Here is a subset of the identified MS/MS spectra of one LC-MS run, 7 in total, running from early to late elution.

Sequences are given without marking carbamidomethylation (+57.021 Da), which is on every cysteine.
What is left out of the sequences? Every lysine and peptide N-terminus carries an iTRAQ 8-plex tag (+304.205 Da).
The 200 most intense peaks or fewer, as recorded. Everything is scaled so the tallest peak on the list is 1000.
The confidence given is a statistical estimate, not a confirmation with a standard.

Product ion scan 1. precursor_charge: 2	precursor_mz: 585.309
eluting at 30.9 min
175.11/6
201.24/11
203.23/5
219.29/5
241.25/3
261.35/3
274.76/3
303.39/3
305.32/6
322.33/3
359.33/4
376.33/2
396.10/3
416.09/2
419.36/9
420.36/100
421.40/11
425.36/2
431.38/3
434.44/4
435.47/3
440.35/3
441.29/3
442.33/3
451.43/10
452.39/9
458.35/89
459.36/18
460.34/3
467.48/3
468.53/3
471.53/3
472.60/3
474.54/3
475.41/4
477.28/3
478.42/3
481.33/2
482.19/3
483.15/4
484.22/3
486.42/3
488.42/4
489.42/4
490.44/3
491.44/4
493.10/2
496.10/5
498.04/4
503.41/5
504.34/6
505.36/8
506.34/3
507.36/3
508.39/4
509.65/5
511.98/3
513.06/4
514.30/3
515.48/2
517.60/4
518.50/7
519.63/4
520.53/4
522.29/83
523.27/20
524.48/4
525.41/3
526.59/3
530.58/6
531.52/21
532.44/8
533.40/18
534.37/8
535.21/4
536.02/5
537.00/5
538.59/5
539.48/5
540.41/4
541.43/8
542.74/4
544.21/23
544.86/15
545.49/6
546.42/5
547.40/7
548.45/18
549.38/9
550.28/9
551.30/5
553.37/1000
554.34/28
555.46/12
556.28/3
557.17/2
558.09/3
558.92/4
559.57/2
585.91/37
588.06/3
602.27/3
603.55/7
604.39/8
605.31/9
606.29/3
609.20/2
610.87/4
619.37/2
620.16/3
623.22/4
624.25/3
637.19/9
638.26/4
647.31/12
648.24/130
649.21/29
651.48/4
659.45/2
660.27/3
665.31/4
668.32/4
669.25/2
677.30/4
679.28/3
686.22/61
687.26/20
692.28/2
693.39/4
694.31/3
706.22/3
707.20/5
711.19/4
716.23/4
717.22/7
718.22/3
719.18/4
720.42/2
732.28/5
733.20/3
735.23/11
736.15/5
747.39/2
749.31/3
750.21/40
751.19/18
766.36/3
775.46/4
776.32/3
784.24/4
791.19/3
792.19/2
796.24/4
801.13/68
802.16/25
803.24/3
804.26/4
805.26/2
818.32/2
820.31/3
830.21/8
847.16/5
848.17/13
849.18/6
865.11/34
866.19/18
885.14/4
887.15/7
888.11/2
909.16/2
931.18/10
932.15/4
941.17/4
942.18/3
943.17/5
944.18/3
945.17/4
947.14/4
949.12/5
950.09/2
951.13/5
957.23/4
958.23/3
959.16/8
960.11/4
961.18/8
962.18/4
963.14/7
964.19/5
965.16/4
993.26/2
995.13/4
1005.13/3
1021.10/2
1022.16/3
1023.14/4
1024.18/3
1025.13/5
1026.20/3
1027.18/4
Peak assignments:
- y(4), 522.29
- y(6) +ID, 750.21
- b(1) +D, 420.36
- b(3) +ID, 648.24
- b(1) M+1, 421.40
- y(4) M+1, 523.27
- b(3) M+1, 649.21
- y(6) M+1, 751.19
Shortlist:
1) DIDSLM[+15.9949]R 0.99
Intensity explained: 16%

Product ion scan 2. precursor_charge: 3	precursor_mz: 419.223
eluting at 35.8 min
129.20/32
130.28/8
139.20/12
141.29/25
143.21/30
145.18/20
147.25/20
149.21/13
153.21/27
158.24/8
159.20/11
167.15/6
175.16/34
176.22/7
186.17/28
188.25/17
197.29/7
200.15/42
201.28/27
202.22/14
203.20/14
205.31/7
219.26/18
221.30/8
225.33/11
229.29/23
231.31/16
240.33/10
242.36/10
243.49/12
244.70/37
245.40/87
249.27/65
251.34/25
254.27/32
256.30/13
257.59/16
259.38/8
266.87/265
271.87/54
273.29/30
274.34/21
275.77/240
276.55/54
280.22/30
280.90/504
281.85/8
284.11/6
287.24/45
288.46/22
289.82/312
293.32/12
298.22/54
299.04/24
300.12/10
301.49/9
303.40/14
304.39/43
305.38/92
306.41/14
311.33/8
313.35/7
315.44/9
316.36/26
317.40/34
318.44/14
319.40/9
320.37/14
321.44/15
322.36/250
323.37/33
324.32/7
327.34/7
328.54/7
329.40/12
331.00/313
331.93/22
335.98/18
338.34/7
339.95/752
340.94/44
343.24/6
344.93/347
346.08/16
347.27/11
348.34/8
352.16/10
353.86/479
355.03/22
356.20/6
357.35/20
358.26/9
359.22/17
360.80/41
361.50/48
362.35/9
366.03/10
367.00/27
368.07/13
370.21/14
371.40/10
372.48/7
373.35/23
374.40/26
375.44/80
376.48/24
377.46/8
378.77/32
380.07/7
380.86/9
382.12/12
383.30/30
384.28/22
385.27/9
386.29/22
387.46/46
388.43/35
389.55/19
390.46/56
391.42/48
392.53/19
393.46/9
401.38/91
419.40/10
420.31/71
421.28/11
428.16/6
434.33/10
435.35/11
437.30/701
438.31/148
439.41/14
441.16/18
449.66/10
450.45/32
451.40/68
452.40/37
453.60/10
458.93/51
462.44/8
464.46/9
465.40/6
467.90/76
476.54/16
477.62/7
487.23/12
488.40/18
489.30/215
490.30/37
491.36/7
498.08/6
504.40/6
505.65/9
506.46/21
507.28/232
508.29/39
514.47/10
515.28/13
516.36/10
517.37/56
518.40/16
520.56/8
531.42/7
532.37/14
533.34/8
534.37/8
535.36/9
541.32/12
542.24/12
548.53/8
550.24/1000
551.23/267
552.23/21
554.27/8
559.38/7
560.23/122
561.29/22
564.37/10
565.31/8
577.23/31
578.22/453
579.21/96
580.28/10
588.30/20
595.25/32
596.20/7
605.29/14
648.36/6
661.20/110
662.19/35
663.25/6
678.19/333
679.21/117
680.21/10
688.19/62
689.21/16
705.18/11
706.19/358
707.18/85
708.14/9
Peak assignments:
- y(1) +R, 175.16
- y(2) +F, 322.36
- y(3) +D, 437.30
- y(4) 2+ +L, 275.77
- y(5) +Q, 678.19
- y(5) 2+, 339.95
- b(2) +DS, 507.28
- b(3) +A, 578.22
- b(4) +Q, 706.19
- b(4) 2+, 353.86
- y(5)-NH3, 661.20
- b(2)-H2O, 489.30
- b(3)-H2O, 560.23
- b(4)-H2O 2+, 344.93
- b(5)-H2O 2+, 401.38
- y(4) or a(3), 550.24
- y(3) M+1, 438.31
- b(2)-H2O M+1, 490.30
- b(2) M+1, 508.29
- b(3)-H2O M+1, 561.29
- b(3) M+1, 579.21
- y(5)-NH3 M+1, 662.19
- y(5) M+1, 679.21
- b(4) M+1, 707.18
Shortlist:
1) DSAQLDFR 0.99
Intensity explained: 55%

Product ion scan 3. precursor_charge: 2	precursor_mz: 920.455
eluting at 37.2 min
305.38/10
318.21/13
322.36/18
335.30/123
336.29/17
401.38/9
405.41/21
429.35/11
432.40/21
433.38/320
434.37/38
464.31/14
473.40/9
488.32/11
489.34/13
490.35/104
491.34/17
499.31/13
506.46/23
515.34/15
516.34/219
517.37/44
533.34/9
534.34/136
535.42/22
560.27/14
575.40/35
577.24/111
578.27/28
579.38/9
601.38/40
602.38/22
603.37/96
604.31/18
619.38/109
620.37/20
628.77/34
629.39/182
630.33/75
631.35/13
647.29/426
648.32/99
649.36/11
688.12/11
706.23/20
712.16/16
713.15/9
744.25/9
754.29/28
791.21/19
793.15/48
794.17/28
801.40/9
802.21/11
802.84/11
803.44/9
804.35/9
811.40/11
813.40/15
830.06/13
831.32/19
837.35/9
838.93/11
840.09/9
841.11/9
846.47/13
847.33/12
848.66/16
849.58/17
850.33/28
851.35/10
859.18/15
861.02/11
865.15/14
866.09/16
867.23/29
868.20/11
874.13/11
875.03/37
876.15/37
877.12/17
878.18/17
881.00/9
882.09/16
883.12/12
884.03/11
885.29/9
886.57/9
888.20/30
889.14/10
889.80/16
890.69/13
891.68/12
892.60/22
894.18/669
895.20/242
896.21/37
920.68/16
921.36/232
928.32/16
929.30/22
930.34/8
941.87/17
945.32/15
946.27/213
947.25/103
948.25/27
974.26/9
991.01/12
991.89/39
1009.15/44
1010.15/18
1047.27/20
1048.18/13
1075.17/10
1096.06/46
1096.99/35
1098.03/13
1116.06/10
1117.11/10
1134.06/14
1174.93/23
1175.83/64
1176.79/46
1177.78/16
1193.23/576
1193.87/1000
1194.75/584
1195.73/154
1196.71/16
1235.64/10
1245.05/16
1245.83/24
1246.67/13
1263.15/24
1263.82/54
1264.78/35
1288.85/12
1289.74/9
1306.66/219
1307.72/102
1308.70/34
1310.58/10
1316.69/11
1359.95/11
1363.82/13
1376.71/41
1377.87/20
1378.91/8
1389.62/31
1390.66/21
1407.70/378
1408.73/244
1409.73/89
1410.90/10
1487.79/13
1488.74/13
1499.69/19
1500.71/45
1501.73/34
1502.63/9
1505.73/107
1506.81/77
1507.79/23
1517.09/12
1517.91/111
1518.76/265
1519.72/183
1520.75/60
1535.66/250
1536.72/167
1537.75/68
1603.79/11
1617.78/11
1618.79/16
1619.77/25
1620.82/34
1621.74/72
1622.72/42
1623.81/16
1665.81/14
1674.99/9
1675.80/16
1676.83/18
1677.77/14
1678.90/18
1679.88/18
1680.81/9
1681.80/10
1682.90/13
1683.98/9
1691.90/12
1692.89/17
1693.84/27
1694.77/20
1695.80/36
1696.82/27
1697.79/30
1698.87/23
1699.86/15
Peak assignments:
- y(2) +CR, 335.30
- y(4) +LE, 577.24
- y(5) +E, 706.23
- y(7) +TS, 894.18
- y(10) +PSD, 1193.87
- y(11) +L, 1306.66
- y(12) +T, 1407.70
- b(1) +Q, 433.38
- b(2) +T, 534.34
- b(3) +L, 647.29
- b(6) +PSD, 946.27
- b(9) +TSE, 1263.82
- b(10) +L, 1376.71
- b(11) +E, 1505.73
- y(12)-H2O, 1389.62
- b(2)-H2O, 516.34
- b(3)-H2O, 629.39
- a(1), 405.41
- a(2), 506.46
- a(3), 619.38
- b(1) M+1, 434.37
- b(2) M+1, 535.42
- y(4) M+1, 578.27
- b(3) M+1, 648.32
- y(7) M+1, 895.20
- b(6) M+1, 947.25
- y(10) M+1, 1194.75
- b(9) M+1, 1264.78
- y(11) M+1, 1307.72
- b(10) M+1, 1377.87
- y(12) M+1, 1408.73
- b(11) M+1, 1506.81
Shortlist:
1) QTLPSDTSELECR 0.99
Intensity explained: 53%

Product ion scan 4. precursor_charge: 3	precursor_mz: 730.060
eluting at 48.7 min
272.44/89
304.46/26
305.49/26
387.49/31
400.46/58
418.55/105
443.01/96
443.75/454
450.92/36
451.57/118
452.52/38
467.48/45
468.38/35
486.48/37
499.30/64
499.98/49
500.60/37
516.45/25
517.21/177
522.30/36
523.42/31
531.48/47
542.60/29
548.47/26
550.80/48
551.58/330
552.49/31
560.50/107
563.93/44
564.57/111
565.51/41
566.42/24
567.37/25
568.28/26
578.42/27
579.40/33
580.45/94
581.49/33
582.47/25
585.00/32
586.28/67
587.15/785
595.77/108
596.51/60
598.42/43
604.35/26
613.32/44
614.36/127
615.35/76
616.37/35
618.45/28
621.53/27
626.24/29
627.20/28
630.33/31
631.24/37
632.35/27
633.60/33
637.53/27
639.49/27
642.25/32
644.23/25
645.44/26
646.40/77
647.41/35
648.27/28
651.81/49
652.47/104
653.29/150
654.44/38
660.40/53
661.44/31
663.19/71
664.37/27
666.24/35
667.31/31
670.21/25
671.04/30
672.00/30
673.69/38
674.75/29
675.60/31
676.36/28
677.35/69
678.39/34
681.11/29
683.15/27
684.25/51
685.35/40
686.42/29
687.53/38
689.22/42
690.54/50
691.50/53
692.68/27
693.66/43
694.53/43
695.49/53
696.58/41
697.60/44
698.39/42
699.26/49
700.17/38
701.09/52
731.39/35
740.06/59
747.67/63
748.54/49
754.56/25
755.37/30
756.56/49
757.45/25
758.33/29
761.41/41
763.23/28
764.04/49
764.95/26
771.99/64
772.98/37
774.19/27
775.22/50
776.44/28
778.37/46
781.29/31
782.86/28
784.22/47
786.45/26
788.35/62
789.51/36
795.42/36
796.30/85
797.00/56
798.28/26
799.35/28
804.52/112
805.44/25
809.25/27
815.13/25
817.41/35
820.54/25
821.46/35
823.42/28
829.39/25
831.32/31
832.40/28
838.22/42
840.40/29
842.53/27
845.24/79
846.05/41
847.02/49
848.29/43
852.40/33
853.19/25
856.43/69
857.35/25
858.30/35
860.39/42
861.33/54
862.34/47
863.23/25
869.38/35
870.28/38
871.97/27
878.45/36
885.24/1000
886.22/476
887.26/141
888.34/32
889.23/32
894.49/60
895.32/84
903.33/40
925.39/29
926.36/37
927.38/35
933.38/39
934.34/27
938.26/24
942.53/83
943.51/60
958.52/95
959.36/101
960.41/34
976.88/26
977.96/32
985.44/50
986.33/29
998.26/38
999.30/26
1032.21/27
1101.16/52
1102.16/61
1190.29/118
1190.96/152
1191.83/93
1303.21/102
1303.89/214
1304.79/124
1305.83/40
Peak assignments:
- y(4), 499.30
- y(5) +M[+15.9949], 646.40
- y(7) +AA, 788.35
- b(3) +ILE, 660.40
- b(7) 2+, 560.50
- b(8) 2+ +A, 595.77
- b(9) +L, 1303.89
- b(9) 2+, 652.47
- b(14) 2+, 895.32
- b(15) 2+ +Q, 959.36
- b(8)-H2O 2+, 587.15
- y(5) M+1, 647.41
- y(7) M+1, 789.51
- b(9) M+1, 1304.79
Shortlist:
1) ILEDQESALPAAM[+15.9949]VQPR 0.99
Intensity explained: 16%

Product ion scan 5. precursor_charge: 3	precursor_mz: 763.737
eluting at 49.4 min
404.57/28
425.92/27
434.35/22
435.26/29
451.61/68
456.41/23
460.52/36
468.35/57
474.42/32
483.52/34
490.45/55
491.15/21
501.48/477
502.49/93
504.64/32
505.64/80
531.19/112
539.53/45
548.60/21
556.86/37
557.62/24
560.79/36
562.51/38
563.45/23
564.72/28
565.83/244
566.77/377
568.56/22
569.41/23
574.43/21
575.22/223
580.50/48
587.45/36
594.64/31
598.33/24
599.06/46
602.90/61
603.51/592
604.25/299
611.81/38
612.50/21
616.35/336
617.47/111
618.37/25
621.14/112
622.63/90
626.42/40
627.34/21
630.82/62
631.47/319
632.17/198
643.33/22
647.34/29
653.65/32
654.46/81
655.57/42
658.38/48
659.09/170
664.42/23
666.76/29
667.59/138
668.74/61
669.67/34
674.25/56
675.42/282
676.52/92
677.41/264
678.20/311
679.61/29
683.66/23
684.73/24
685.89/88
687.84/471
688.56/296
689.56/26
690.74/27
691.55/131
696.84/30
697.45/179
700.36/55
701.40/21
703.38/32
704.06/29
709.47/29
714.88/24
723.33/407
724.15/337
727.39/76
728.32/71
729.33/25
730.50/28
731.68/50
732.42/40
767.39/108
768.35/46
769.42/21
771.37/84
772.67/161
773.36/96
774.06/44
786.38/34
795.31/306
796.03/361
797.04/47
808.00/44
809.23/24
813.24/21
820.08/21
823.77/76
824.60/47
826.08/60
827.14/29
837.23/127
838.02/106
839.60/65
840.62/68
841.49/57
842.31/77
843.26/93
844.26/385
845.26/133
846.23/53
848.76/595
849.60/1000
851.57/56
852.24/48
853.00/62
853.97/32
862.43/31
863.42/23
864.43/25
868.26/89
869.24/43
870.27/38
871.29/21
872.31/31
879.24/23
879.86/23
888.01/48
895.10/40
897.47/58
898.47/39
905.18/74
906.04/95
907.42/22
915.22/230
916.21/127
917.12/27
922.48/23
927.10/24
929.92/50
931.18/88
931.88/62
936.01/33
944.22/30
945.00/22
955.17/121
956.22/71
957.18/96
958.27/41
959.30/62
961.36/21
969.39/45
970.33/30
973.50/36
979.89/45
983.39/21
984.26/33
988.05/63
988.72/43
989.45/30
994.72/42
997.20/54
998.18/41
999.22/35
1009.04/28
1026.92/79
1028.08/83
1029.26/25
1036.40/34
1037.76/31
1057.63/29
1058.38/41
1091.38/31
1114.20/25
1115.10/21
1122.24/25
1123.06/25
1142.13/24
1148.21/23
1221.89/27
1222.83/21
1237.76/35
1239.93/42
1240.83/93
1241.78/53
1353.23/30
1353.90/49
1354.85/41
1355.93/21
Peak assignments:
- y(4), 501.48
- y(5) +D, 616.35
- y(7) +VE, 844.26
- b(1) +E, 434.35
- b(3) +QI, 675.42
- b(9) 2+, 631.47
- b(10) 2+ +L, 687.84
- b(11) 2+ +A, 723.33
- b(12) 2+ +V, 773.36
- b(9)-H2O 2+, 622.63
- y(4) M+1, 502.49
- y(5) M+1, 617.47
- b(3) M+1, 676.52
- y(7) M+1, 845.26
Shortlist:
1) EQIPAGTM[+15.9949]LLAVEDPQTR 0.90
Intensity explained: 19%

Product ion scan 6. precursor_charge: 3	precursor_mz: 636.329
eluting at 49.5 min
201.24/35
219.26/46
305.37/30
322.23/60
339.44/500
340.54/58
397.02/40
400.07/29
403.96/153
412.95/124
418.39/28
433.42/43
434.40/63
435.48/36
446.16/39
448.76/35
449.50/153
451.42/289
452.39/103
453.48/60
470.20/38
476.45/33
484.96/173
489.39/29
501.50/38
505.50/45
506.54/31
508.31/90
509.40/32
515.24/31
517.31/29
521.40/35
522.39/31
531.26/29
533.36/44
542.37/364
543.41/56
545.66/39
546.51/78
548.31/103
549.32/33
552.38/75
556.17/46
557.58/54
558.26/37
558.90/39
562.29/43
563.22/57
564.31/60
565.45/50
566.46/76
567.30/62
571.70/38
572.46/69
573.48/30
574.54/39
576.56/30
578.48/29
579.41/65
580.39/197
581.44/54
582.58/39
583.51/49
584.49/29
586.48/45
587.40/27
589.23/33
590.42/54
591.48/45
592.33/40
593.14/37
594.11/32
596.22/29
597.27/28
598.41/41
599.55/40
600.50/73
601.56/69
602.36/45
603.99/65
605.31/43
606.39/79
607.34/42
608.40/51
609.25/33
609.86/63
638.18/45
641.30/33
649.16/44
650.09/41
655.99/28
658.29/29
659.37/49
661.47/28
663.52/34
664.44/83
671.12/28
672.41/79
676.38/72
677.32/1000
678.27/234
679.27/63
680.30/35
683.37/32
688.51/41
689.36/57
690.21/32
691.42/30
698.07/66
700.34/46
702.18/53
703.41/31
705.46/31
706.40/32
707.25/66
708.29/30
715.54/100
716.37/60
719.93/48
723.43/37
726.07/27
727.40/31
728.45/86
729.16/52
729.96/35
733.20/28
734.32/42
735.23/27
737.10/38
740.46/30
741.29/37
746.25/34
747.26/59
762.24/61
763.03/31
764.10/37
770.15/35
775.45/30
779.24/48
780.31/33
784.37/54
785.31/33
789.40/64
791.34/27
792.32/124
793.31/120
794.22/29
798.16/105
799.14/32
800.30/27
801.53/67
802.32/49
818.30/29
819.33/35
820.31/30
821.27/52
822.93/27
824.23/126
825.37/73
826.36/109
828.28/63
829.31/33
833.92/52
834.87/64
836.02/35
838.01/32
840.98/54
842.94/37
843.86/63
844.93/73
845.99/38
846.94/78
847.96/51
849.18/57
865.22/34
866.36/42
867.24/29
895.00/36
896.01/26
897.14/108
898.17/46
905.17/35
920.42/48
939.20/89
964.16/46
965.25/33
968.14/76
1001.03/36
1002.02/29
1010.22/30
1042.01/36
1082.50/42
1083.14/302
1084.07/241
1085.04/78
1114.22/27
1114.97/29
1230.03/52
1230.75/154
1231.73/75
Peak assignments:
- y(1) +K, 451.42
- y(2) +E, 580.39
- y(3) +P, 677.32
- y(3) 2+, 339.44
- y(4) +F, 824.23
- y(4) 2+, 412.95
- y(5) +D, 939.20
- y(10) 2+, 728.45
- b(4), 798.16
- b(5) +V, 897.14
- b(5) 2+, 449.50
- b(6) 2+ +A, 484.96
- b(7) +D, 1083.14
- b(7) 2+, 542.37
- b(9) 2+ +FP, 664.44
- y(1) M+1, 452.39
- y(2) M+1, 581.44
- y(3) M+1, 678.27
- b(4) M+1, 799.14
- y(4) M+1, 825.37
- b(5) M+1, 898.17
- b(7) M+1, 1084.07
Shortlist:
1) FDACVADFPEK 0.99
Intensity explained: 35%

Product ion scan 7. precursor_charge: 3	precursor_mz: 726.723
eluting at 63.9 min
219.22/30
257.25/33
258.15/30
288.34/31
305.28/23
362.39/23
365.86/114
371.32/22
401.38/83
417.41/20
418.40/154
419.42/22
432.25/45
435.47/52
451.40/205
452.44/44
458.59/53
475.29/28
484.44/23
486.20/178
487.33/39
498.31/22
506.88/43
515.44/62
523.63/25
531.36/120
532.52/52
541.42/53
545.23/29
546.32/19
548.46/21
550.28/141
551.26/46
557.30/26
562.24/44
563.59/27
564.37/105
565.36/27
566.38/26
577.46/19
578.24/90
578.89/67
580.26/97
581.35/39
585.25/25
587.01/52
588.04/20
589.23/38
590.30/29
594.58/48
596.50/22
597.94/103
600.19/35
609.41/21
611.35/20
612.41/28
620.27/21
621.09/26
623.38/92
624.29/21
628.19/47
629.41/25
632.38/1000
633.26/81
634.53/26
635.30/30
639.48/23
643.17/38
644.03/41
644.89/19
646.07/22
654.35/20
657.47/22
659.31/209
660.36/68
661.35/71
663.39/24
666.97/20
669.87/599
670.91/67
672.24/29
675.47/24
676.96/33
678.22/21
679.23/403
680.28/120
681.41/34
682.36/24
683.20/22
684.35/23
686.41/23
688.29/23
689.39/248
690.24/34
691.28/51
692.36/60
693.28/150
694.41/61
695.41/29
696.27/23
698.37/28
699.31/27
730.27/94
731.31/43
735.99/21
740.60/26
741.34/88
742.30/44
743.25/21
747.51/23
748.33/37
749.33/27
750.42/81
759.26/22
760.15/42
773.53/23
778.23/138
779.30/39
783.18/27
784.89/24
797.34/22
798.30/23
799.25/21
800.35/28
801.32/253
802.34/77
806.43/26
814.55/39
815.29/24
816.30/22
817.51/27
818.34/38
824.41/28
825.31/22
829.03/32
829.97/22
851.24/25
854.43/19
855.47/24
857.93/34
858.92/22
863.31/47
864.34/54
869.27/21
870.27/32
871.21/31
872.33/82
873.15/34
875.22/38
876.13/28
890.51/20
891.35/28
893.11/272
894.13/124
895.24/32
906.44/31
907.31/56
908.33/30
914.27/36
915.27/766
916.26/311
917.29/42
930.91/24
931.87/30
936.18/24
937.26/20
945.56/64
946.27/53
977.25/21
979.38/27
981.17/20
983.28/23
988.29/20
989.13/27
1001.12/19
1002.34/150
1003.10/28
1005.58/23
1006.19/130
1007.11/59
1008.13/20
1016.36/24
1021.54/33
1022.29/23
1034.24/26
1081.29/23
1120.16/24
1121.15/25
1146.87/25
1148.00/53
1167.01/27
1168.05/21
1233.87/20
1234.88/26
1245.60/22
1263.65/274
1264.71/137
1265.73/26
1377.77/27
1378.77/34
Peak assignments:
- y(4), 550.28
- y(5) +E, 679.23
- y(6) +V, 778.23
- y(7) +D, 893.11
- y(8) +L, 1006.19
- y(10) +PC, 1263.65
- y(10) 2+, 632.38
- y(11) 2+ +N, 689.39
- b(2) +LL, 531.36
- b(3) +Q, 659.31
- b(4) +A, 730.27
- b(4) 2+, 365.86
- b(5) +A, 801.32
- b(5) 2+, 401.38
- b(6) +N, 915.27
- b(11) 2+, 750.42
- b(15) 2+, 1002.34
- y(10)-H2O 2+, 623.38
- b(11)-H2O 2+, 741.34
- b(2) M+1, 532.52
- y(4) M+1, 551.26
- b(3) M+1, 660.36
- y(5) M+1, 680.28
- b(4) M+1, 731.31
- y(6) M+1, 779.30
- b(5) M+1, 802.34
- y(7) M+1, 894.13
- b(6) M+1, 916.26
- y(8) M+1, 1007.11
- y(10) M+1, 1264.71
Shortlist:
1) LLQAANPCLDVEDFLR 0.99
Intensity explained: 46%

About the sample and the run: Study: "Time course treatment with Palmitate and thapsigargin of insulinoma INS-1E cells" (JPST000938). The biological source of the sample is Rattus rattus. Recorded for this sample: material: INS-1E insulinoma cells; strain: INS-1E. Enzyme: trypsin. Mass spectrometer: LTQ Orbitrap Velos. Fragmentation method: CID. The fragment scans are low resolution (about ±0.5 m/z).